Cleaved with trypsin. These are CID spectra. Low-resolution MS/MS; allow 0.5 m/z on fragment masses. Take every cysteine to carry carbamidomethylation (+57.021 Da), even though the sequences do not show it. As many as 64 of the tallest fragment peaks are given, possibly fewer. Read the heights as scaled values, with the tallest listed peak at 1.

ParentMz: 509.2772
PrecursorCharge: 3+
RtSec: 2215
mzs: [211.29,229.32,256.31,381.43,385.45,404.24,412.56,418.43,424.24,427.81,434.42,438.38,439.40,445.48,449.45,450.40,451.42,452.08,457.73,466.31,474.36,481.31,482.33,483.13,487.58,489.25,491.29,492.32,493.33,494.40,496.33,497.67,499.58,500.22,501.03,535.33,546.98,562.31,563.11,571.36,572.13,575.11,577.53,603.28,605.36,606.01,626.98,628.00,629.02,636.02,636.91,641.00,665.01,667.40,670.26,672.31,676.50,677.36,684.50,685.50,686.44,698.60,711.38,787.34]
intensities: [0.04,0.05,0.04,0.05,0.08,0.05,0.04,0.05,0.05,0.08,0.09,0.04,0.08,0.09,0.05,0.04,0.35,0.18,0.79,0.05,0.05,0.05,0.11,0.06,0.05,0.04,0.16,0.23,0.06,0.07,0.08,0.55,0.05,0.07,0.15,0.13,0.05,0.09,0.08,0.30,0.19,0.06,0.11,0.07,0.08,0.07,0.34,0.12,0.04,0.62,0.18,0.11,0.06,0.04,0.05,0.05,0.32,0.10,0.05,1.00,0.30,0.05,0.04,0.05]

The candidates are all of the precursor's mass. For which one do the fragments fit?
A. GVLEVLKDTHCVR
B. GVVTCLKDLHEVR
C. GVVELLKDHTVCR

C fits best. In terms of matched b and y ions, the counts are 11 for A, 7 for B and 14 for C.

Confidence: 0.99
What each peak is: {"434.42": "y3", "535.33": "y4", "672.31": "y5", "787.34": "y6", "571.36": "y9^2", "636.02": "y10^2", "685.50": "y11^2", "256.31": "b3", "427.81": "b8^2", "496.33": "b9^2", "546.98": "b10^2", "676.50": "b12^2", "451.42": "b12^3", "562.31": "y9-H2O^2", "626.98": "y10-H2O^2", "385.45": "y6-H2O^2 or b4", "457.73": "y11^3 or y7^2"}